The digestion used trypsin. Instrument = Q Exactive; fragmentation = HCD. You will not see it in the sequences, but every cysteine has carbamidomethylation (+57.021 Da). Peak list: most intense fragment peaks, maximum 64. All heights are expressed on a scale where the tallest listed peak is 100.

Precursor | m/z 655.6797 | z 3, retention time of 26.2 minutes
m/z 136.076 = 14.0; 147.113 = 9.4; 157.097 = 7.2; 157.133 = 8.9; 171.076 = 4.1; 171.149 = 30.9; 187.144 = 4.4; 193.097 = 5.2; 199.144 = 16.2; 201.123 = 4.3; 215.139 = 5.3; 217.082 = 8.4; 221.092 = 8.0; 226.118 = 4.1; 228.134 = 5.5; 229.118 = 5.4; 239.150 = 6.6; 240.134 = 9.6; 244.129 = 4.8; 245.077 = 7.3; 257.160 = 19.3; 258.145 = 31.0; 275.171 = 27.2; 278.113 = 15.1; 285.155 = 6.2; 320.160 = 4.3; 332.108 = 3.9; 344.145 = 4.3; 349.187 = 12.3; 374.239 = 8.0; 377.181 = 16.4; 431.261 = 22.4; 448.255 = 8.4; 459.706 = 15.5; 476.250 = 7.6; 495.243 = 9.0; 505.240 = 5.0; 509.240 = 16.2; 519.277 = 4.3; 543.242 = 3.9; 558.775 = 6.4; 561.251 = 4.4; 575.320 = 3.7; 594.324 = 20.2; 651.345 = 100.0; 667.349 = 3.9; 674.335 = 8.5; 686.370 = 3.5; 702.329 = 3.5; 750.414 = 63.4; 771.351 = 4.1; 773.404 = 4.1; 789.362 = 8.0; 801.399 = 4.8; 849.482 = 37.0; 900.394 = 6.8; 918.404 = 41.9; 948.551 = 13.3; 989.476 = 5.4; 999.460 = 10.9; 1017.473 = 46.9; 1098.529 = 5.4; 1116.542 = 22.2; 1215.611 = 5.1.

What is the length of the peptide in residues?
It has 18 residues.

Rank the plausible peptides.
TDDKTLDEVVVVGYGVQK, 99%

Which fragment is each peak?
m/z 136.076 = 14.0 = imm(Y); 147.113 = 9.4 = y1; 157.097 = 7.2 = int(VG); 157.133 = 8.9 = n/a; 171.076 = 4.1 = n/a; 171.149 = 30.9 = int(VV-CO); 187.144 = 4.4 = int(TL-CO); 193.097 = 5.2 = int(GY-CO); 199.144 = 16.2 = int(VV); 201.123 = 4.3 = int(LD-CO); 215.139 = 5.3 = int(TL); 217.082 = 8.4 = b2; 221.092 = 8.0 = int(GY); 226.118 = 4.1 = n/a; 228.134 = 5.5 = int(VQ); 229.118 = 5.4 = int(LD); 239.150 = 6.6 = n/a; 240.134 = 9.6 = n/a; 244.129 = 4.8 = int(DK); 245.077 = 7.3 = int(DE); 257.160 = 19.3 = y2-H2O; 258.145 = 31.0 = y2-NH3; 275.171 = 27.2 = y2; 278.113 = 15.1 = int(GYG); 285.155 = 6.2 = int(GVQ); 320.160 = 4.3 = int(VGY); 332.108 = 3.9 = b3; 344.145 = 4.3 = int(DEV); 349.187 = 12.3 = n/a; 374.239 = 8.0 = y3; 377.181 = 16.4 = int(VGYG); 431.261 = 22.4 = y4; 448.255 = 8.4 = n/a; 459.706 = 15.5 = b8++; 476.250 = 7.6 = n/a; 495.243 = 9.0 = n/a; 505.240 = 5.0 = n/a; 509.240 = 16.2 = b9++; 519.277 = 4.3 = n/a; 543.242 = 3.9 = b5-H2O; 558.775 = 6.4 = b10++; 561.251 = 4.4 = b5; 575.320 = 3.7 = n/a; 594.324 = 20.2 = y5; 651.345 = 100.0 = y6; 667.349 = 3.9 = n/a; 674.335 = 8.5 = b6; 686.370 = 3.5 = n/a; 702.329 = 3.5 = n/a; 750.414 = 63.4 = y7; 771.351 = 4.1 = b7-H2O; 773.404 = 4.1 = n/a; 789.362 = 8.0 = b7; 801.399 = 4.8 = n/a; 849.482 = 37.0 = y8; 900.394 = 6.8 = b8-H2O; 918.404 = 41.9 = b8; 948.551 = 13.3 = y9; 989.476 = 5.4 = a9; 999.460 = 10.9 = b9-H2O; 1017.473 = 46.9 = b9; 1098.529 = 5.4 = b10-H2O; 1116.542 = 22.2 = b10; 1215.611 = 5.1 = b11.

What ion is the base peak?
Peak m/z 651.345 -> y6: the last 6 residues (GYGVQK), charge 1+.

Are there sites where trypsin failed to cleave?
1 left uncut: after K4.

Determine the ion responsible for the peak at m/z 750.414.
For m/z 750.414, the assignment is y7: the last 7 residues (VGYGVQK), charge 1+.